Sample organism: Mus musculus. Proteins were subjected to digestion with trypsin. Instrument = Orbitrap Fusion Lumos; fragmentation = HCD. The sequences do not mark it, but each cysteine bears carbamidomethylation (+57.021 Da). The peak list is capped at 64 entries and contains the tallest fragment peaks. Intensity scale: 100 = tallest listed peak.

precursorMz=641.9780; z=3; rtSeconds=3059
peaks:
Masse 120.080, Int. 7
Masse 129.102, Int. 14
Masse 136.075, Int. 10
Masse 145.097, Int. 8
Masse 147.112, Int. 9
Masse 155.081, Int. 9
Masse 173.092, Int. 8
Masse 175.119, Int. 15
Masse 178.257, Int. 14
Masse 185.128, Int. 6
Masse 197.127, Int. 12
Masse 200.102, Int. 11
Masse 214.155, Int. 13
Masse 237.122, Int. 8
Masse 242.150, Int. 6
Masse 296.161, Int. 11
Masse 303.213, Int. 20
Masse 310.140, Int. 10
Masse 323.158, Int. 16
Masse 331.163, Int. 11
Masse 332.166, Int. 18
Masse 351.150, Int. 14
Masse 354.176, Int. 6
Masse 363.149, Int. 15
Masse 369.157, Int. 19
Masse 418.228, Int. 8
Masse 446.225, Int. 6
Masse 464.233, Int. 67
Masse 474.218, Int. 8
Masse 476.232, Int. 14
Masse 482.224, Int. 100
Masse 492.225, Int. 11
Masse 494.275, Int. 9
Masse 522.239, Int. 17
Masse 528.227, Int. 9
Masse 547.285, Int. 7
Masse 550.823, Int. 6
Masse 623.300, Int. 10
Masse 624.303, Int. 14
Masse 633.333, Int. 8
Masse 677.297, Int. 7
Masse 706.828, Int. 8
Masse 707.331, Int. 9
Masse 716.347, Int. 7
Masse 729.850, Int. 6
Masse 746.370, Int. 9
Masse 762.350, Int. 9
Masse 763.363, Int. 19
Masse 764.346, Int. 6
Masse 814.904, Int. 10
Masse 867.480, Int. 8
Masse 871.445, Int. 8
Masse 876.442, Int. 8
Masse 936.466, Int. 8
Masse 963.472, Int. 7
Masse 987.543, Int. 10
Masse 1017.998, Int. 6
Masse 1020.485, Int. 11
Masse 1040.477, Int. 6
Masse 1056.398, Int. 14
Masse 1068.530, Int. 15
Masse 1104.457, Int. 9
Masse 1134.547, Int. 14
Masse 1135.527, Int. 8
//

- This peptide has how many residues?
  Peptide length = 17 residues.

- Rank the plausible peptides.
  QLAAQFMNGSLSEEDKR
Estimated confidence: near certain, 99%

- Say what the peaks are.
  175.119 y1+
303.213 y2+
547.285 y4+
763.363 y6+
876.442 y7+
963.472 y8+
1020.485 y9+
1134.547 y10+
706.828 y12++
242.150 b2+
762.350 y13-NH3++
296.161 b3-NH3+
494.275 b5-H2O+
214.155 a2+
120.080 immonium F
707.331 y12++ M+1

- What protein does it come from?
  BH3-interacting domain death agonist (Bid, P70444), residues 108 to 124.